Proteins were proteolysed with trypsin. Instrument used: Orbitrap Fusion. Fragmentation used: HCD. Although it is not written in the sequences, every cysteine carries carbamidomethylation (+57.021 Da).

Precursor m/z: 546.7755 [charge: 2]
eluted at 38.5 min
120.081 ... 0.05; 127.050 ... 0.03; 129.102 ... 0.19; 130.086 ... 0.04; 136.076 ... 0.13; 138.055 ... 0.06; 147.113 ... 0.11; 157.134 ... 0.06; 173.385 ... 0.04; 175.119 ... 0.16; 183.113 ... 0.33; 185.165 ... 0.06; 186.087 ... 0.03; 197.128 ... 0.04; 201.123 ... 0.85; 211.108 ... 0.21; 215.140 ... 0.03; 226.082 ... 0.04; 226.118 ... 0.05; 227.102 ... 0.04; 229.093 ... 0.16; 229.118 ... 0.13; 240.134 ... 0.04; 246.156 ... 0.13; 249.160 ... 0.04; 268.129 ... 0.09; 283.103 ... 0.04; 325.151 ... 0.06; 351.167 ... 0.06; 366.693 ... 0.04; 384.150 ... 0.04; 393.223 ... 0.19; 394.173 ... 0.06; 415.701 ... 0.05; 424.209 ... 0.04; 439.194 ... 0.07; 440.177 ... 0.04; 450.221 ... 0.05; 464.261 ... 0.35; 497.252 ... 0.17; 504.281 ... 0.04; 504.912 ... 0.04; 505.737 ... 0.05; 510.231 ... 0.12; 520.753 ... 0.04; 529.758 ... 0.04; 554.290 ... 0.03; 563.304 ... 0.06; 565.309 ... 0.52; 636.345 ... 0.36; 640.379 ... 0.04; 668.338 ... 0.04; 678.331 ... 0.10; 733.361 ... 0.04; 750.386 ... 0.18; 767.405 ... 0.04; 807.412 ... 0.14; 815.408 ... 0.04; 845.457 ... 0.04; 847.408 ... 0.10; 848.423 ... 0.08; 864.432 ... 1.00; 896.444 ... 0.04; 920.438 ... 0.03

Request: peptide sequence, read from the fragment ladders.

The precursor m/z of 546.7755 at charge 2+ translates to a neutral mass of 1091.536 Da.

y-ion ladder, read starting at the C-terminus, from H2O plus a proton (19.018):
y1 175.119: +156.101 = R
y2 246.156: +71.037 = A
y3 393.223: +147.067 = F
y4 464.261: +71.038 = A
y5 565.309: +101.048 = T
y6 636.345: +71.036 = A
y7 750.386: +114.041 = N
y8 807.412: +57.026 = G
y9 864.432: +57.020 = G
The last y ion falls 228.11 short of MH+, which corresponds to a gap (could be D + L/I, or E + V, or M + P, in either order)

These steps get as far as (228.11 Da)GGNATAFAR, leaving the gaps open.

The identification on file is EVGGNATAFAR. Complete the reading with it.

EV weighs 228.111, for the gap of 228.11.
Total: 1091.536 Da calculated, 1091.536 Da from the precursor.

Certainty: firm
Annotated peaks: 175.119 y1, 246.156 y2, 393.223 y3, 464.261 y4, 565.309 y5, 636.345 y6, 750.386 y7, 807.412 y8, 864.432 y9, 229.118 b2, 733.361 y7-NH3, 366.693 y7-H2O++, 424.209 y9-NH3++, 211.108 b2-H2O, 268.129 b3-H2O, 325.151 b4-H2O, 439.194 b5-H2O, 440.177 b5-NH3, 510.231 b6-H2O, 201.123 a2, 186.087 NA internal, 229.093 GGN internal, 120.081 F immonium